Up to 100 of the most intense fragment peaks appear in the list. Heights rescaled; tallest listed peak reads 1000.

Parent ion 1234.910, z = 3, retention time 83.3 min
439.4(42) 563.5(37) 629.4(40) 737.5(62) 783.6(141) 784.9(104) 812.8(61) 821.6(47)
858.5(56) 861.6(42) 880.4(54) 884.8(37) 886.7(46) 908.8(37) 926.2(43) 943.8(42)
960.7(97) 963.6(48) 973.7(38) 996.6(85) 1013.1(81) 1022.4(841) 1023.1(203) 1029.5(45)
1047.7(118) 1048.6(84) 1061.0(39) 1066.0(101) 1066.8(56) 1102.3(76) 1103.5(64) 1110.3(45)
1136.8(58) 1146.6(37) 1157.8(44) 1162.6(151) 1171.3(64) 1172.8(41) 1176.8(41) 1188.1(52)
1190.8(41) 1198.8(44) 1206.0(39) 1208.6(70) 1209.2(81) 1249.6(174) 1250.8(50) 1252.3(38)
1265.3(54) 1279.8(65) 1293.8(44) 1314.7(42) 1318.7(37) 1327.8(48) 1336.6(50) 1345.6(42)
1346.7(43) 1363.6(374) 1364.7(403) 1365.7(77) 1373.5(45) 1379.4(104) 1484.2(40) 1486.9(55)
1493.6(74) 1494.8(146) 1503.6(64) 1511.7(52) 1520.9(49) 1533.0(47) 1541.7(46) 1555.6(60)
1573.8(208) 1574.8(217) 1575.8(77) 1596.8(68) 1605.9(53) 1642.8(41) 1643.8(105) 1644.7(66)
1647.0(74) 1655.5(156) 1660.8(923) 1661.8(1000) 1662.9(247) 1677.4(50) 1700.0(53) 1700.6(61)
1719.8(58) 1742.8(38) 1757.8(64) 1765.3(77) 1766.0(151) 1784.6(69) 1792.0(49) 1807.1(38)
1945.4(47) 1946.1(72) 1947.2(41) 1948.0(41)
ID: [+304.2054]-C[+57.0215]SANFW[+31.9898]FNPLSPPEDC[+57.0215]VLGQTYTSSLGYR (toss-up)
Measured neutral mass: 3701.708 Da
Interpreted peaks:
b11 isotope	1661.8
b11	1660.8
y18++	1022.4
b8	1363.6
b10 isotope	1574.8
b10	1573.8
b7	1249.6
y7	783.6
y9	1047.7
b11-NH3	1643.8
b21++	1379.4
y19++	1066.0
y9 isotope	1048.6
y18-H2O++	1013.1
y17	1946.1
b11-NH3 isotope	1644.7
b12	1757.8
b4	737.5
y15	1719.8
b7 isotope	1250.8
y12-H2O	1327.8
y9-H2O	1029.5
b8-NH3	1346.7
y17 isotope	1947.2
b11-H2O	1642.8
y17++	973.7

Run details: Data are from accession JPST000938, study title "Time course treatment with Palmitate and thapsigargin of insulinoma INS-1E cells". The sample analysed here came from Rattus rattus. The sample: material: INS-1E insulinoma cells; strain: INS-1E. The proteins had been digested by trypsin. Fragmentation was carried out by CID, with LTQ Orbitrap Velos as the instrument. Fragment masses are of low resolution, good to about 0.5 m/z.